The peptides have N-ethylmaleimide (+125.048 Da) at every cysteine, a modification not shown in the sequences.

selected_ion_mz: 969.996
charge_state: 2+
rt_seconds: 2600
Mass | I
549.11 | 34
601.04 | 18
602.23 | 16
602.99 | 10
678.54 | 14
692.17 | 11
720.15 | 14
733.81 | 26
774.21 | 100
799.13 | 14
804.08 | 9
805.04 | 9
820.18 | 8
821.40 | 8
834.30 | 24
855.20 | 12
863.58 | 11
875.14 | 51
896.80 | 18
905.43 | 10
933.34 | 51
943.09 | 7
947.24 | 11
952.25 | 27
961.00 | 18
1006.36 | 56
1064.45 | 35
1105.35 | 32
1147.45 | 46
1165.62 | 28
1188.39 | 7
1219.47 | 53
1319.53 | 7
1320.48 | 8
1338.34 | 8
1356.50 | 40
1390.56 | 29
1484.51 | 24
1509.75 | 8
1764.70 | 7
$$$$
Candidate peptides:
1. VIEIQHNVMTPQPYNR: 0.99
Modified residues: none
Calculated mass: 1937.9782 Da
Backbone bonds with an ion: 10 of 15
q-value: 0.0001
Stretches of unproven order: V1-E3, P11-Q12, P13-N15
Annotation:
y6: 774.21
y8: 1006.36
y10: 1219.47
b8: 933.34
y7: 875.14
b10-H2O: 1147.45
y11: 1356.50
b9: 1064.45
y4: 549.11
y9: 1105.35
b12: 1390.56
y12-H2O++: 733.81
b7: 834.30
y12: 1484.51
parent-H2O++: 961.00
b6: 720.15
y11++: 678.54
y13++: 799.13
a6: 692.17
b15: 1764.70

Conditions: For digestion, trypsin was used. Tandem mass spectra were obtained on Orbitrap Fusion Lumos by means of CID fragmentation. Low-resolution MS/MS; allow 0.5 m/z on fragment masses.